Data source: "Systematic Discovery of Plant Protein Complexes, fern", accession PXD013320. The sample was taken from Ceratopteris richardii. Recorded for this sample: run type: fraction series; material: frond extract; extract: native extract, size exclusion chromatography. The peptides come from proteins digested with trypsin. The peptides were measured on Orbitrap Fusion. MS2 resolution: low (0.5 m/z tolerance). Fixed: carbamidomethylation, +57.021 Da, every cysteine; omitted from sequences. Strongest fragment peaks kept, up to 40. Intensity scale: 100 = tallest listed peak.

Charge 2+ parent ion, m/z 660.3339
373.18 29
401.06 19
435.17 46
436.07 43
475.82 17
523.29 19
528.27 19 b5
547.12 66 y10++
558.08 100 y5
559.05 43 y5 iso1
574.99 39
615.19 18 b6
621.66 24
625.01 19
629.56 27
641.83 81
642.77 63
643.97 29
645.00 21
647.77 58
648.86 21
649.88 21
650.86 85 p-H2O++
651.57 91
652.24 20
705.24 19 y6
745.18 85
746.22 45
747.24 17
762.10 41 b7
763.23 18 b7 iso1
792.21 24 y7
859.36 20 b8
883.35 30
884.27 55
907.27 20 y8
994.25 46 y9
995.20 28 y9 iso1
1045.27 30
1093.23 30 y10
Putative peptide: LLVSDSFPGNDR
Est. probability: 99%
Modifications: none
Chemical formula: C57H90N16O20
Share of listed intensity explained: 38%
Bonds covered: 7 of 11
Measured neutral mass: 1318.653 Da